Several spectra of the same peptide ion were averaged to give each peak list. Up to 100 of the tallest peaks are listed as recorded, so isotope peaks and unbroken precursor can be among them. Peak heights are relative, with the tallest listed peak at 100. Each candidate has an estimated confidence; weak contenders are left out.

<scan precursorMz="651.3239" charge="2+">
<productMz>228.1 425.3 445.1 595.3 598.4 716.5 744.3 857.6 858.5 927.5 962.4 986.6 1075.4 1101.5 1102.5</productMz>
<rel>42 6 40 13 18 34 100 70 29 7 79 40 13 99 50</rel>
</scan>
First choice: SLDELIEMSHK 90%
Calculated mass: 1300.6333 Da
Matched intensity: 67%
Cleavages seen: 4 of 10
Order not shown by the fragments: S1-L2, I6-K11
Fragment ions: [(445.1, "b4"), (744.3, "y6"), (857.6, "y7"), (858.5, "y7 13C"), (986.6, "y8"), (1101.5, "y9"), (1102.5, "y9 13C")]

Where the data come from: Sampled organism(s): Zea mays. Fragmentation technique: HCD. The fragment scans are low resolution (about ±0.5 m/z).